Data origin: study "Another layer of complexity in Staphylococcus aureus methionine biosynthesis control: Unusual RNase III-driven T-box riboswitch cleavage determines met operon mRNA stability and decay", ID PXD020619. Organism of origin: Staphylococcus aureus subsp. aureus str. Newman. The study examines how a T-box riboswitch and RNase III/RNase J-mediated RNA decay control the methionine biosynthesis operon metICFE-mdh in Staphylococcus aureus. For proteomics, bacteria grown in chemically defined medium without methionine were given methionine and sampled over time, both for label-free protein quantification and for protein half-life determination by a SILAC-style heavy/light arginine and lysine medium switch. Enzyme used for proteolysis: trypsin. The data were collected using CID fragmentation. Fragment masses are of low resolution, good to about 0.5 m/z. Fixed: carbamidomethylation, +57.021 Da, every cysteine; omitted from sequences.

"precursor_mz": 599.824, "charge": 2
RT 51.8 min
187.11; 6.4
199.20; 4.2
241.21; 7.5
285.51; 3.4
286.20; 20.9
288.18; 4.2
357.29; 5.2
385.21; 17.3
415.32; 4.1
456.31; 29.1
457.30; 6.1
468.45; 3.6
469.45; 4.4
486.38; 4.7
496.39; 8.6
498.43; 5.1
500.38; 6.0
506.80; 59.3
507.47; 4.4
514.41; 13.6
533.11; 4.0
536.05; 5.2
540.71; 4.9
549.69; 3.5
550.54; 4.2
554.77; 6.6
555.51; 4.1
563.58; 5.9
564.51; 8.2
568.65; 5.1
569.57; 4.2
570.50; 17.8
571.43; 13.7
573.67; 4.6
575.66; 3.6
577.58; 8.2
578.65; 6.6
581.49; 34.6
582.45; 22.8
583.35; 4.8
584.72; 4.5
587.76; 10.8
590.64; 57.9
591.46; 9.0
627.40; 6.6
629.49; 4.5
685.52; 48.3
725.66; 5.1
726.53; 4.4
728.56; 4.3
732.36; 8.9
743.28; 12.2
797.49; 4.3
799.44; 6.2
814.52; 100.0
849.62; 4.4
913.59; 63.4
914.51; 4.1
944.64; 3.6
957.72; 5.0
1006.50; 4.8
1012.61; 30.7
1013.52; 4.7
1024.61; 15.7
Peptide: SVVVEDNPAIR (prob. 99%)
Modifications: none | Calculated mass: 1197.6354 Da | Matched intensity: 66% | Protein: Large ribosomal subunit protein uL30 (rpmD, A6QJ74) | Peptide ends: one end was not made by the enzyme
Peak labels: {"288.18": "y_2", "456.31": "y_4", "570.50": "y_5", "685.52": "y_6", "814.52": "y_7", "913.59": "y_8", "1012.61": "y_9", "506.80": "y_9^2+", "187.11": "b_2", "286.20": "b_3", "385.21": "b_4", "514.41": "b_5", "629.49": "b_6", "743.28": "b_7", "1024.61": "b_10", "797.49": "y_7-17", "496.39": "b_5-18", "1006.50": "b_10-18", "357.29": "a_4", "486.38": "a_5", "590.64": "precursor-18^2+", "914.51": "y_8 13C", "1013.52": "y_9 13C"}